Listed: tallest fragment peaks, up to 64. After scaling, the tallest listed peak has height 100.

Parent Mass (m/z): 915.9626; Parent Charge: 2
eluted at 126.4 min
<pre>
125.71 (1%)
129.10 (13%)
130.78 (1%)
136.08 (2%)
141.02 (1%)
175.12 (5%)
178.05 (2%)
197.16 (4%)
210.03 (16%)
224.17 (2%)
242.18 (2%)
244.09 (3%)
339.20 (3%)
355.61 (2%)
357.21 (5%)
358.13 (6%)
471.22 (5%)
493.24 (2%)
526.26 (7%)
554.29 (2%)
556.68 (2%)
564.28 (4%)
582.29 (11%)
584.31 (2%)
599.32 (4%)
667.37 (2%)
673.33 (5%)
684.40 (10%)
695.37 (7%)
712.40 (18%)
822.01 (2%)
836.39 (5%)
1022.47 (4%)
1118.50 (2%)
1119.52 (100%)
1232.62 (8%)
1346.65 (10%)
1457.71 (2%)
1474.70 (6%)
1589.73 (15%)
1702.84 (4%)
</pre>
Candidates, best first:
* KLDQNIPWYFSTYR	99%
Modifications: none | Molecular formula: C87H123N21O23 | Precursor mass error: +0.3 ppm | Matched intensity: 79% | Bonds covered: 10 of 13 | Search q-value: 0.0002 | Source protein: Uncharacterized protein (C3747_104g17, A0A2V2WFY8) | Position in protein: 35-48 | Protein's organism: Trypanosoma cruzi | Measured neutral mass: 1829.911 Da
Matched peaks: y8 (1119.52), b6 (712.40), y12 (1589.73), b5-17 (582.29), a6 (684.40), y10 (1346.65), y9 (1232.62), y4 (526.26), b6-17 (695.37), int(DQN) (358.13), y11 (1474.70), y5 (673.33), int(LDQN) (471.22), y6 (836.39), y1 (175.12), b3 (357.21), b5 (599.32), y7 (1022.47), b3-18 (339.20), int(DQ) (244.09), b2 (242.18), immonium Y (136.08), b2-18 (224.17)

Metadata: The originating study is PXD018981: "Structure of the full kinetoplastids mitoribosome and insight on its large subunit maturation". Organisms in this study: Leishmania tarentolae and Trypanosoma cruzi cruzi. The peptides result from digestion with trypsin. Data were collected on Q Exactive.